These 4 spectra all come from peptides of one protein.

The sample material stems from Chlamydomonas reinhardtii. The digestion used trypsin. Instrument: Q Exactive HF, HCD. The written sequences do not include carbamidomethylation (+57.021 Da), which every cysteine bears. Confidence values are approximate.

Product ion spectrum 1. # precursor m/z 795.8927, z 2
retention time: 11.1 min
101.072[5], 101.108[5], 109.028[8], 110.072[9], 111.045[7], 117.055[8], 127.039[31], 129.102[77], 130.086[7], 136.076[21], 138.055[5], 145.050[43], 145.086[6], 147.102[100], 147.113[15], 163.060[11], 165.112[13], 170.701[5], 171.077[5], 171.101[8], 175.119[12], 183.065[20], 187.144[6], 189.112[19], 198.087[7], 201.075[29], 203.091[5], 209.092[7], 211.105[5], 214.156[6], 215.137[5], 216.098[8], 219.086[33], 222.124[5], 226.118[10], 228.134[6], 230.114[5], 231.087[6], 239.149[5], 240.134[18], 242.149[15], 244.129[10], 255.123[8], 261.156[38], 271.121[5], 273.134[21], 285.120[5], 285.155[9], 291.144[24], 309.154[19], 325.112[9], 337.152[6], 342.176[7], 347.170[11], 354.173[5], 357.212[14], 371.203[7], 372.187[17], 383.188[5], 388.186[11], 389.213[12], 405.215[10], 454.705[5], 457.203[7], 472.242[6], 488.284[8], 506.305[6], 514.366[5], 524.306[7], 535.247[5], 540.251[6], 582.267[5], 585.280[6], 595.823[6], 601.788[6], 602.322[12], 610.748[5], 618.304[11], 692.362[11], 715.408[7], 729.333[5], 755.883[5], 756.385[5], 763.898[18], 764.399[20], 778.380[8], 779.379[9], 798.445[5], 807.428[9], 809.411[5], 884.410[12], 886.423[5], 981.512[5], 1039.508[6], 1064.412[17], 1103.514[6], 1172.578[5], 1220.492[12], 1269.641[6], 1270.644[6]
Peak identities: 147.113: y1, 261.156: y2, 389.213: y3, 488.284: y4, 602.322: y5, 715.408: y6, 357.212: b3, 472.242: b4, 729.333: b6, 1103.514: b9, 601.788: b10^2, 129.102: y1-H2O, 130.086: y1-NH3, 244.129: y2-NH3, 371.203: y3-H2O, 372.187: y3-NH3, 798.445: y7-CH4SO, 1269.641: y11-CH4SO, 240.134: b2-H2O, 1039.508: b9-CH4SO, 101.108: a1, 101.072: imm Q, 1270.644: y11-CH4SO M+1
Candidates:
- KEVDEQM[+15.9949]LNVQNK (prob. 0.99)

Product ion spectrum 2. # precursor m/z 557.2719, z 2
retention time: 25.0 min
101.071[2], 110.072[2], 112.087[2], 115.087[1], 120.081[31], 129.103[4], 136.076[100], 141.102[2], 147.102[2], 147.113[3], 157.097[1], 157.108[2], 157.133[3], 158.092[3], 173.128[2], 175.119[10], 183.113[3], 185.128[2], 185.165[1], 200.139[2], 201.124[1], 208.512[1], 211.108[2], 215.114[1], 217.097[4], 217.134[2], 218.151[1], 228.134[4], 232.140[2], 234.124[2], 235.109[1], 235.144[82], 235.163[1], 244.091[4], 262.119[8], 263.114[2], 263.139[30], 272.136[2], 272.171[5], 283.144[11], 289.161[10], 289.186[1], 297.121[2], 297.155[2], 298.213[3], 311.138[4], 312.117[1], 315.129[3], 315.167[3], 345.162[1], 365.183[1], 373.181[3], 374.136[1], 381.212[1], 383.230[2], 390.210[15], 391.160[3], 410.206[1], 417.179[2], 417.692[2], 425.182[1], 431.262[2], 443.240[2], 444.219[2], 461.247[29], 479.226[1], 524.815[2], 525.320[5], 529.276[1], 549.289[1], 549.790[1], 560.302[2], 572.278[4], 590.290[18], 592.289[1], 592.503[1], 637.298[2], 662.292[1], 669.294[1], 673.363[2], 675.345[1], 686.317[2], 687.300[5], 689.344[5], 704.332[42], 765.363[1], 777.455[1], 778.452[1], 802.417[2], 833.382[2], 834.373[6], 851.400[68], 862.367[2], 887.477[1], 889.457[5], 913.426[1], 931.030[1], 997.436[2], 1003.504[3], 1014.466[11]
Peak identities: 175.119: y1, 232.140: y2, 289.161: y3, 390.210: y4, 461.247: y5, 590.290: y6, 704.332: y7, 851.400: y8, 1014.466: y9, 263.139: b2, 410.206: b3, 157.108: y1-H2O, 158.092: y1-NH3, 215.114: y2-NH3, 272.136: y3-NH3, 373.181: y4-NH3, 443.240: y5-H2O, 444.219: y5-NH3, 572.278: y6-H2O, 686.317: y7-H2O, 687.300: y7-NH3, 833.382: y8-H2O, 834.373: y8-NH3, 417.692: y8-NH3^2, 997.436: y9-NH3, 235.144: a2, 234.124: internal FN-CO, 244.091: internal NE, 262.119: internal FN, 283.144: internal YF-CO, 297.121: internal NEA-H2O, 311.138: internal YF, 315.129: internal NEA, 391.160: internal FNE, 425.182: internal YFN, 112.087: imm R-NH3, 120.081: imm F, 136.076: imm Y
Candidates:
- VYFNEATGGR (prob. 0.99)

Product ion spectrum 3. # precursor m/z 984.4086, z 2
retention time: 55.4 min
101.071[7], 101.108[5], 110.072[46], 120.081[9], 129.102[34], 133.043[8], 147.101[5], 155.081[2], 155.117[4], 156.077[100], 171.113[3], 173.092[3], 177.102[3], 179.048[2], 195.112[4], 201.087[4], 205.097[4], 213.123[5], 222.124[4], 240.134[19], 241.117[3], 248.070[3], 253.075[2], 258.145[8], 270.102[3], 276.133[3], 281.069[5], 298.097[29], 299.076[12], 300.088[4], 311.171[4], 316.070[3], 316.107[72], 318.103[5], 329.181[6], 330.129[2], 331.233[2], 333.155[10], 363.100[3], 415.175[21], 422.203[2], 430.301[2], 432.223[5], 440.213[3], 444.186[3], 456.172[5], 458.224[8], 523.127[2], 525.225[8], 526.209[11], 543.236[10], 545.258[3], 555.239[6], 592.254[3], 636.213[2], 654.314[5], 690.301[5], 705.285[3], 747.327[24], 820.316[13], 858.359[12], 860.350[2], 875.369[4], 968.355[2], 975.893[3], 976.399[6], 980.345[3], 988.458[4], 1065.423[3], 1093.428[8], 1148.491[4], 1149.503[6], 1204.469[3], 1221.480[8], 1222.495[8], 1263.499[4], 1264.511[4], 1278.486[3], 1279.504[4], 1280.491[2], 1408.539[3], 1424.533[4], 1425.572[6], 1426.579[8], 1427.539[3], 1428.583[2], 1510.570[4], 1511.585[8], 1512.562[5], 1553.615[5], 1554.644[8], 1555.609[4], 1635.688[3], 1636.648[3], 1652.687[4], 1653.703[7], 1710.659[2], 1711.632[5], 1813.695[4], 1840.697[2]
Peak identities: 156.077: y1, 316.107: y2, 415.175: y3, 543.236: y4, 690.301: y5, 747.327: y6, 875.369: y7, 988.458: y8, 1148.491: y9, 1263.499: y10, 1510.570: y12, 1710.659: y14, 258.145: b2, 329.181: b3, 458.224: b4, 545.258: b5, 705.285: b6, 820.316: b7, 980.345: b8, 1093.428: b9, 1221.480: b10, 1278.486: b11, 1425.572: b12, 1553.615: b13, 1652.687: b14, 298.097: y2-H2O, 525.225: y4-H2O, 526.209: y4-NH3, 858.359: y7-NH3, 240.134: b2-H2O, 241.117: b2-NH3, 311.171: b3-H2O, 440.213: b4-H2O, 1204.469: b10-NH3, 1408.539: b12-NH3, 1635.688: b14-NH3, 101.108: a1, 975.893: prec-NH3^2, 173.092: internal EA-CO, 177.102: internal GF-CO, 201.087: internal EA, 205.097: internal GF, 248.070: internal SC, 276.133: internal FQ, 330.129: internal EAE, 333.155: internal QGF, 432.223: internal GFQV, 523.127: internal SCDC, 101.071: imm Q, 110.072: imm H, 120.081: imm F, 133.043: imm C(cam), 976.399: prec-NH3^2 M+1, 1264.511: y10 M+1, 1426.579: b12 M+1, 1653.703: b14 M+1
Candidates:
- KEAESCDCLQGFQVCH (prob. 0.99)

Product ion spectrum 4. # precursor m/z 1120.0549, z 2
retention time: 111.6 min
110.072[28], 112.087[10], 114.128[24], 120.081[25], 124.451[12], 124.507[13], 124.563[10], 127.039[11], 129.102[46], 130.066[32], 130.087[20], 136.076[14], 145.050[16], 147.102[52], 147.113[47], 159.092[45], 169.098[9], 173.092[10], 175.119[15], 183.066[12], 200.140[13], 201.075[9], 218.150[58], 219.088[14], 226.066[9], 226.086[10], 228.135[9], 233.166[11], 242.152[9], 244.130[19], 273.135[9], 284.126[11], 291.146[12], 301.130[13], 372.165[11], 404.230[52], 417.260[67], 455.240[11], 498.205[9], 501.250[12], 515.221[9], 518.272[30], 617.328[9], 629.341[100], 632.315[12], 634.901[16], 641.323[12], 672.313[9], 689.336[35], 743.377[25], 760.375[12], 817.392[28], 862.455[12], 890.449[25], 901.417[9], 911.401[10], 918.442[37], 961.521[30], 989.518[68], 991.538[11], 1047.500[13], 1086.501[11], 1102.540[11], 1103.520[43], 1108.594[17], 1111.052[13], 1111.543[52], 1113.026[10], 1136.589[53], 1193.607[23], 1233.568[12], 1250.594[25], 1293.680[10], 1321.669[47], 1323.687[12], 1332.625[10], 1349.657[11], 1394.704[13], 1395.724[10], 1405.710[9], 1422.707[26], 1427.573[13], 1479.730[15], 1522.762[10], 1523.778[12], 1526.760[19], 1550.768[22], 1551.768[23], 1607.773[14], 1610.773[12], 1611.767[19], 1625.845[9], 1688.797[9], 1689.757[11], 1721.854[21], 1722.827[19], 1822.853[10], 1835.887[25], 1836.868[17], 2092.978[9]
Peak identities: 147.113: y1, 218.150: y2, 404.230: y3, 518.272: y4, 632.315: y5, 689.336: y6, 760.375: y7, 817.392: y8, 918.442: y9, 1103.520: y11, 1250.594: y12, 1349.657: y13, 1610.773: y15, 1822.853: y17, 417.260: b3, 629.341: b5, 743.377: b6, 890.449: b7, 989.518: b8, 1136.589: b9, 1193.607: b10, 1321.669: b11, 1422.707: b12, 1479.730: b13, 1550.768: b14, 1721.854: b16, 1835.887: b17, 2092.978: b19, 129.102: y1-H2O, 130.087: y1-NH3, 200.140: y2-H2O, 501.250: y4-NH3, 672.313: y6-NH3, 901.417: y9-NH3, 1086.501: y11-NH3, 1233.568: y12-NH3, 1332.625: y13-NH3, 233.166: a2, 862.455: a7, 961.521: a8, 1108.594: a9, 1293.680: a11, 1111.052: prec-H2O^2, 1111.543: prec-NH3^2, 273.135: internal NW-CO, 301.130: internal NW, 372.165: internal NWA, 112.087: imm R-NH3, 120.081: imm F, 159.092: imm W, 1551.768: b14 M+1, 1611.767: y15 M+1
Candidates:
- IFRPDNFVFGQTGAGNNWAK (prob. 0.99)

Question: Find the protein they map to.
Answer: Tubulin beta-1/beta-2 chain (TUBB1, P04690).

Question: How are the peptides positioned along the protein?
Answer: VYFNEATGGR (49-58), IFRPDNFVFGQTGAGNNWAK (84-103), KEAESCDCLQGFQVCH (122-137), KEVDEQMLNVQNK (324-336).

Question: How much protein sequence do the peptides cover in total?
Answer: Coverage = 59/443 residues = 13%.